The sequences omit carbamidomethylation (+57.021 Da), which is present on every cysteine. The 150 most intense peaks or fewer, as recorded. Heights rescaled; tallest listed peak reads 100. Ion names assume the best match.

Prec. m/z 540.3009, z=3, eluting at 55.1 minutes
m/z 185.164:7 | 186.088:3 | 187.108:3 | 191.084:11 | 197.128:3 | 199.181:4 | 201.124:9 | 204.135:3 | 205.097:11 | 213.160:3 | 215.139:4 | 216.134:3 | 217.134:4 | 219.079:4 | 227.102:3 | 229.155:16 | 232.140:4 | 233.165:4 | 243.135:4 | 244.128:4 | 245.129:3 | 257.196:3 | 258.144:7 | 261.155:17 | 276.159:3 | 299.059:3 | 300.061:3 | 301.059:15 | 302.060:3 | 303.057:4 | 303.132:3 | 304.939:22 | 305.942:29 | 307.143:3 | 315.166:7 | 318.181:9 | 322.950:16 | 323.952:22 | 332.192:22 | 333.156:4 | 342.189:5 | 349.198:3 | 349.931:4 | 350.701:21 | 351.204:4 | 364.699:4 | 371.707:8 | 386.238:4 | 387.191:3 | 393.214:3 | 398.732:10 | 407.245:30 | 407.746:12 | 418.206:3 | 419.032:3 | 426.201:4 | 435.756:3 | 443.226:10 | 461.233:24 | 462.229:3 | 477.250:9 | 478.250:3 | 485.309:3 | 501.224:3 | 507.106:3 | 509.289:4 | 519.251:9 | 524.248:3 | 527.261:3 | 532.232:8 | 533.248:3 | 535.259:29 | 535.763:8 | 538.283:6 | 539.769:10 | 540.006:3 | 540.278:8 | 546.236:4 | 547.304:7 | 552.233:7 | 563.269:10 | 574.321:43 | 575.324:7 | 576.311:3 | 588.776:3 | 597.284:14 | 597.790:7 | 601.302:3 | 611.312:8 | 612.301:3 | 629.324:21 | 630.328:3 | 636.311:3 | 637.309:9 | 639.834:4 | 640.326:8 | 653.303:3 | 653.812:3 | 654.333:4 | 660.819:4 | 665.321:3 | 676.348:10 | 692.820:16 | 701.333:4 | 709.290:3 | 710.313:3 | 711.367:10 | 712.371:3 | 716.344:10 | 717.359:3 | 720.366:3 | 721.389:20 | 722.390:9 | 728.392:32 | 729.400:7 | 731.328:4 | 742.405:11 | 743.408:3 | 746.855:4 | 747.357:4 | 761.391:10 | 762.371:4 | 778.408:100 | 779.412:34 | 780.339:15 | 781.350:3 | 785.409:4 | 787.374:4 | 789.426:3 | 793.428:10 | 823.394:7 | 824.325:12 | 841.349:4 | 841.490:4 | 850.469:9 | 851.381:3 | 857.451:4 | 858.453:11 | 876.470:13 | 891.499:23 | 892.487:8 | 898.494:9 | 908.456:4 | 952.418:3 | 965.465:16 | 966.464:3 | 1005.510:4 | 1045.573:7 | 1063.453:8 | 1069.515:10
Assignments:
mz,ion
261.155,y2 +NK
332.192,y3 +A
461.233,y4 +E
574.321,y5 +L
721.389,y6 +F
778.408,y7 +G
891.499,y8 +L
257.196,b2 +KK
386.238,b3 +Q[+0.9840]
629.324,b5 +QD
315.166,b5++
728.392,b6 +V
364.699,b6++
841.490,b7 +L
898.494,b8 +G
1045.573,b9 +F
244.128,y2-NH3
443.226,y4-H2O
761.391,y7-NH3
611.312,b5-H2O
612.301,b5-NH3
711.367,b6-NH3
318.181,LGF internal
575.324,y5 isotope
630.328,b5 isotope
712.371,b6-NH3 isotope
722.390,y6 isotope
729.400,b6 isotope
779.412,y7 isotope
Hits: {"KKQ[+0.9840]QDVLGFLEANK": "high, 85%", "KKQQ[+0.9840]DVLGFLEANK": "very low, 15%"}
Same sequence; the site is what is uncertain.
Modified residues: deamidation on Q3 | Calculated mass: 1617.8726 Da | Precursor error: +5.1 ppm | Bonds covered: 10 of 13 | Protein: Adapter SH3BGRL (SH3BGRL, O75368) | Protein positions: 18-31 | Protein's organism: Homo sapiens | Precursor neutral mass: 1617.881 Da | Order not shown by the fragments: Q4-D5, N13-K14

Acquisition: Sample origin: Homo sapiens. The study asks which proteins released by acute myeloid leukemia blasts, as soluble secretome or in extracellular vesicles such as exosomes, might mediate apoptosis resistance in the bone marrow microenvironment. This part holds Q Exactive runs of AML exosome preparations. Sample conditions: material: exosomes (extracellular vesicles) from AML blasts; clinical group: acute myeloid leukemia; method: LC-MS/MS, Q Exactive. Peptides were generated by digestion with trypsin. MS/MS fragmentation: HCD.